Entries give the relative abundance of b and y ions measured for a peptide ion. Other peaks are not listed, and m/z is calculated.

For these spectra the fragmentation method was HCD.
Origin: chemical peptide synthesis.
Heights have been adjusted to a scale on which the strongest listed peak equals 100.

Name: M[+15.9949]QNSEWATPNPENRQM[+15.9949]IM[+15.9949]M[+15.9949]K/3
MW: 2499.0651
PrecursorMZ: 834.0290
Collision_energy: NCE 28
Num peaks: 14
147.11 13 y1
276.10 73 b2
390.14 30 b3
477.18 28 b4
606.22 24 b5
663.30 36 y10++
768.85 98 y12++
819.38 73 y13++
829.36 22 y6
854.89 100 y14++
947.93 92 y15++
1012.46 52 y16++
1055.97 56 y17++
1112.99 52 y18++

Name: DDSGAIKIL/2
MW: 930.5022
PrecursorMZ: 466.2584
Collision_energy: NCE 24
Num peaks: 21
132.10 70 y1
231.06 100 b2
245.19 31 y2
279.20 2 y5++
307.72 1 y6++
318.09 22 b3
344.17 5 b7++
351.23 29 y7++
373.28 44 y3
375.11 7 b4
400.71 3 b8++
408.74 2 y8++
446.15 30 b5
486.36 39 y4
557.40 20 y5
559.24 29 b6
614.42 42 y6
687.33 14 b7
701.46 54 y7
800.41 41 b8
816.48 1 y8

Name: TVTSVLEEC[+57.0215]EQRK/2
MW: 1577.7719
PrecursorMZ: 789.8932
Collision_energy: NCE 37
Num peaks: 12
147.11 24 y1
201.12 71 b2
302.17 20 b3
303.21 20 y2
431.27 29 y3
720.35 26 y5
849.39 36 y6
978.43 69 y7
1091.52 100 y8
1190.58 33 y9
1277.62 34 y10
1378.66 33 y11